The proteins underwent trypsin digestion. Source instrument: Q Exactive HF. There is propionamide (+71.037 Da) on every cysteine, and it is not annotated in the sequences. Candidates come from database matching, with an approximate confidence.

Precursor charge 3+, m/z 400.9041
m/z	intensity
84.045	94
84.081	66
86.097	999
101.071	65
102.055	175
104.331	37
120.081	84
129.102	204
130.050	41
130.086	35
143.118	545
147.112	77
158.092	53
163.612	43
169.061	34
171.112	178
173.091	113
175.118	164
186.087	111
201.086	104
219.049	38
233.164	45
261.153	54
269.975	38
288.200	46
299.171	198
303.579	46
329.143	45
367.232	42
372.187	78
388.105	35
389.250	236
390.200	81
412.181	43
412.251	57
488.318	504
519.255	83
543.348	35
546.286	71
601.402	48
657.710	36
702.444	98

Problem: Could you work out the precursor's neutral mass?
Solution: The calculation (m/z − 1.00728) × 3 returns 1199.690 Da.

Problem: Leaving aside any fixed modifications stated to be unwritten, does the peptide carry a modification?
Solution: None.

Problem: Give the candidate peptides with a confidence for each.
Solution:
#1 GIAEQTIVTLR	secure

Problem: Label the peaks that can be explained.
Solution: 86.097 -> imm L/I | 143.118 -> a2 | 488.318 -> y4 | 389.250 -> y3 | 171.112 -> b2 | 102.055 -> imm E | 175.118 -> y1 | 173.091 -> int(AE-CO) | 201.086 -> int(AE) | 702.444 -> y6 | 84.045 -> imm E-H2O | 101.071 -> imm Q | 158.092 -> y1-NH3 | 601.402 -> y5 | 288.200 -> y2 | 329.143 -> int(AEQ)

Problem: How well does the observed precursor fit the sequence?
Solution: A theoretical m/z of 400.9031 puts the error at +2.6 ppm.